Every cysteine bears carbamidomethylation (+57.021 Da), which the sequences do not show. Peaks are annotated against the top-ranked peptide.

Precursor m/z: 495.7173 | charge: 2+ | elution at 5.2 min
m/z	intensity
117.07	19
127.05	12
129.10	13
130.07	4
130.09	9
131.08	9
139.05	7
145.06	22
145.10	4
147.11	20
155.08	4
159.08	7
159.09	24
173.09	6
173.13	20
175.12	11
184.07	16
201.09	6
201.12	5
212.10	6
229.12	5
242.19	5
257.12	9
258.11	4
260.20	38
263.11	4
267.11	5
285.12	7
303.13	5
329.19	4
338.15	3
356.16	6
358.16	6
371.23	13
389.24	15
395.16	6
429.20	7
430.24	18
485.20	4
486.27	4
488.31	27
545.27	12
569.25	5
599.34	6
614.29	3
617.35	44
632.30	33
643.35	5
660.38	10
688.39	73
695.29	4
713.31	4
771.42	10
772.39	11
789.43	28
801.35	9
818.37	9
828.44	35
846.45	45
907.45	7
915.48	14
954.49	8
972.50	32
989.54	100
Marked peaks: y1 +R (175.12), y3 +GP (329.19), y4 +T (430.24), y5 +D (545.27), y6 +S (632.30), y7 +W (818.37), y6-H2O (614.29), y7-NH3 (801.35), a2 (145.06), immonium W (159.09)
Proposed sequence: GDWSDTGPR 0.99
Mods: none | Elemental formula: C41H59N13O16 | Monoisotopic mass: 989.4203 Da | Precursor error: -0.2 ppm | Backbone bonds with an ion: 6 of 8 | Neutral mass: 989.420 Da

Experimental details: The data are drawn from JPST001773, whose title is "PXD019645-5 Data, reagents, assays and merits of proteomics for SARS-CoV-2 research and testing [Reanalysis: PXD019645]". Deep-scale proteomes of cell line models used in SARS-CoV-2 research (Calu-3, Caco-2, ACE2-transfected A549, Vero E6) and proteome changes upon viral infection of Vero E6 cells, reanalysed here. Digested with trypsin. The instrument in this experiment was Orbitrap Fusion Lumos.